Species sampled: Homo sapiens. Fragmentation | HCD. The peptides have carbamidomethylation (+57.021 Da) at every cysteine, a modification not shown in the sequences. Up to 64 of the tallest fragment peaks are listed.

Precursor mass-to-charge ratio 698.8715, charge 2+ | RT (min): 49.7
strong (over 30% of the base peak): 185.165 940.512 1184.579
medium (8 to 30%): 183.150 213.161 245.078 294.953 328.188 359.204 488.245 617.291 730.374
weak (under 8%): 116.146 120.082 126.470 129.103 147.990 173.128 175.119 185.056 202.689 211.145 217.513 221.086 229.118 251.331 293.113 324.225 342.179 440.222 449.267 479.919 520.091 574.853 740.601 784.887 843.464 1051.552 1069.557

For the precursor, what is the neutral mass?
Evaluating 2 × (m/z − 1.00728) gives 1395.728 Da.

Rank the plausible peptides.
- VIDEPIIEEPSR	99%

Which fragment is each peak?
940.51 -> y8, 185.17 -> a2, 1184.58 -> y10, 617.29 -> y5, 359.20 -> y3, 488.25 -> y4, 328.19 -> b3, 213.16 -> b2, 245.08 -> int. DE, 730.37 -> y6, 183.15 -> int. PI-CO, 1069.56 -> y9, 211.15 -> int. PI, 1051.55 -> y9-H2O, 175.12 -> y1, 843.46 -> y7, 229.12 -> int. ID, 342.18 -> y3-NH3

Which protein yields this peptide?
Double-strand-break repair protein rad21 homolog (RAD21, O60216), residues 439 to 450.

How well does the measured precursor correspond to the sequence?
Calc. m/z 698.8696, error +2.8 ppm.